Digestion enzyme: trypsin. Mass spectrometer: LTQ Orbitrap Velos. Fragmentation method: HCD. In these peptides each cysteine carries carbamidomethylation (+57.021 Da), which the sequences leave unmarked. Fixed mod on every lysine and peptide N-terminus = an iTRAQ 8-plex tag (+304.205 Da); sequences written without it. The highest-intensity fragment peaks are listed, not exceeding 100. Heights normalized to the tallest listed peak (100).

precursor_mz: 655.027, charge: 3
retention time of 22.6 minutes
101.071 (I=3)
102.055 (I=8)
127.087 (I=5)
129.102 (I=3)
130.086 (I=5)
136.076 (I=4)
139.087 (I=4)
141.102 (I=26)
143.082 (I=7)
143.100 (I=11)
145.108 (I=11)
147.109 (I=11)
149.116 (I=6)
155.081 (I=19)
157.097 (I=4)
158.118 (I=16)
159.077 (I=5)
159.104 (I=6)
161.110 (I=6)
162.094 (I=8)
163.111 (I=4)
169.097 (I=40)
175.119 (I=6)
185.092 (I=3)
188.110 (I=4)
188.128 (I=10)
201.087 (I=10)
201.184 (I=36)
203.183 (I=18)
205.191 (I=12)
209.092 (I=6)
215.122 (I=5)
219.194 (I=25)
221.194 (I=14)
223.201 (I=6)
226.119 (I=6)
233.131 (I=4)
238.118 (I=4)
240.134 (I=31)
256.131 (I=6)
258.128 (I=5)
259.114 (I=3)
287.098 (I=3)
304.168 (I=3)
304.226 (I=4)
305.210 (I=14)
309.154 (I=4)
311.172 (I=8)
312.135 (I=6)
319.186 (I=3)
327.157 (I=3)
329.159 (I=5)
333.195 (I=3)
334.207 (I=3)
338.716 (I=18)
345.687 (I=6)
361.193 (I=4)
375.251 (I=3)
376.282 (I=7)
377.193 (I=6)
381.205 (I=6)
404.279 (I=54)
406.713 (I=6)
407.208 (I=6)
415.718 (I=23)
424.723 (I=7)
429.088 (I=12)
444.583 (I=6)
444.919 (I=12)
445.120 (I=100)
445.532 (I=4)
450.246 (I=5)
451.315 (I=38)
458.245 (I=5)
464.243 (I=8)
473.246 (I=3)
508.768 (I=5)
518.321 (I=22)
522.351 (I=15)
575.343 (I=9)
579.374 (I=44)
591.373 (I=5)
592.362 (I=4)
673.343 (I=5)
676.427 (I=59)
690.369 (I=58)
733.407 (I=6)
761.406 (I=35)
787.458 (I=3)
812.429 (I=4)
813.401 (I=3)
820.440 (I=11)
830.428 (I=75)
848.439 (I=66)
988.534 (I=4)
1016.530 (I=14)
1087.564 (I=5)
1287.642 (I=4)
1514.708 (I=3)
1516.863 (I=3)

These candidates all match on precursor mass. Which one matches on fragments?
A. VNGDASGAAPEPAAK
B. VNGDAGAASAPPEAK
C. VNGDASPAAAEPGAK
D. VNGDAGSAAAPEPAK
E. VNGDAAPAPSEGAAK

Option C: VNGDASPAAAEPGAK.

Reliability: 99%
What each peak is:
m/z 102.055: immonium E
m/z 127.087: int. PG-CO
m/z 141.102: int. PA-CO
m/z 143.082: int. AA
m/z 155.081: int. PG
m/z 157.097: int. SP-CO
m/z 159.077: int. AS
m/z 169.097: int. PA
m/z 185.092: int. SP
m/z 201.087: int. AE
m/z 226.119: int. PGA
m/z 238.118: int. ASP-H2O
m/z 240.134: int. PAA
m/z 256.131: int. ASP
m/z 287.098: int. NGD
m/z 305.210: tag ion
m/z 311.172: int. PAAA
m/z 338.716: y4²⁺
m/z 376.282: a1
m/z 404.279: b1
m/z 451.315: y1
m/z 518.321: b2
m/z 522.351: y2
m/z 575.343: b3
m/z 579.374: y3
m/z 673.343: b4-NH3
m/z 676.427: y4
m/z 690.369: b4
m/z 733.407: a5
m/z 761.406: b5
m/z 787.458: y5-H2O
m/z 820.440: a6
m/z 830.428: b6-H2O
m/z 848.439: b6
m/z 988.534: a8
m/z 1016.530: b8
m/z 1087.564: b9
m/z 1287.642: b11